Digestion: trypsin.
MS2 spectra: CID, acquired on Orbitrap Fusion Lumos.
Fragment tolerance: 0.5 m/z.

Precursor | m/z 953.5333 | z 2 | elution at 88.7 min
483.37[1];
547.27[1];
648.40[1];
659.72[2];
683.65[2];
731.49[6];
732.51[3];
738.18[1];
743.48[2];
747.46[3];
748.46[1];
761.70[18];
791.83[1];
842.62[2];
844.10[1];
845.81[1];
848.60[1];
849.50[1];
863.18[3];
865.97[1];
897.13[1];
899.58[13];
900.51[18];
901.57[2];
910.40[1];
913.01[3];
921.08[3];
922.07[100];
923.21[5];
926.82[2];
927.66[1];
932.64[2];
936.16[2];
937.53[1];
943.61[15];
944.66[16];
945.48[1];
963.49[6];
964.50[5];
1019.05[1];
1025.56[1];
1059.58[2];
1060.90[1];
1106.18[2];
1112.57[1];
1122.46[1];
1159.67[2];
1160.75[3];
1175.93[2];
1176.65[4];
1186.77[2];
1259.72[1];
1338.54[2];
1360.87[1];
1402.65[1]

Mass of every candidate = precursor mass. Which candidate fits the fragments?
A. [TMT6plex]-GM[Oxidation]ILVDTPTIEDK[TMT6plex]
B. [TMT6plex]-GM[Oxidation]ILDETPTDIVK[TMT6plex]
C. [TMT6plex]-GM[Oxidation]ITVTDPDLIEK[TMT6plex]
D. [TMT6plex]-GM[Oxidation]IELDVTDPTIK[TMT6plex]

C - [TMT6plex]-GM[Oxidation]ITVTDPDLIEK[TMT6plex]. The b and y ions that match come to 1 for A, 2 for B, 10 for C and 1 for D.

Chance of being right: 99%
Ions assigned: 731.49 = y4, 732.51 = y4 iso1, 747.46 = b5, 748.46 = b5 iso1, 943.61 = y6, 944.66 = p-H2O^2, 963.49 = b7, 964.50 = b7 iso1